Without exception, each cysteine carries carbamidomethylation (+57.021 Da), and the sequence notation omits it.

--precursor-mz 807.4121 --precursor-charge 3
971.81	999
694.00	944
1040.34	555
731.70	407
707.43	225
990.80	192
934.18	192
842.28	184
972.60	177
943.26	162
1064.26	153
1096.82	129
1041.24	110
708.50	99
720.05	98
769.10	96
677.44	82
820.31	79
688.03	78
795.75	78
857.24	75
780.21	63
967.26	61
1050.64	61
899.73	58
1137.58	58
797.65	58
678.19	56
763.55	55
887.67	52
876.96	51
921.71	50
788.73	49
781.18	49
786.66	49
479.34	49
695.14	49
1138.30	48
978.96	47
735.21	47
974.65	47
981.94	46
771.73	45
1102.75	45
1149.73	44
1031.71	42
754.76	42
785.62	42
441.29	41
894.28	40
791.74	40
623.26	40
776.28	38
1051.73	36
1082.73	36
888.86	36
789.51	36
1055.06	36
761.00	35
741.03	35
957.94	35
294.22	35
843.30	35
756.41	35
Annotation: {"y2": 294.22, "y3": 441.29, "b4": 479.34, "y11^2": 677.44, "y18^3": 694.00, "y19^3": 731.70, "y20^3": 769.10, "y14^2": 842.28, "b16^2": 876.96, "b17^2 or y16-H2O^2": 934.18, "y16^2": 943.26, "y17^2": 971.81, "b18^2": 990.80, "y18^2": 1040.34, "b19^2": 1064.26, "y19^2": 1096.82}
Possible identities:
* N(deam)IIHGSDSLESAEREINIFFK, probability 0.80
* something unlisted, probability 0.20

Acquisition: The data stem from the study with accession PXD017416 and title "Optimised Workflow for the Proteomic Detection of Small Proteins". The sample analysed here came from Bacillus subtilis subsp. subtilis str. 168. The proteins had been digested by trypsin. The technique used to fragment the peptides was CID. Low-resolution MS/MS; allow 0.5 m/z on fragment masses.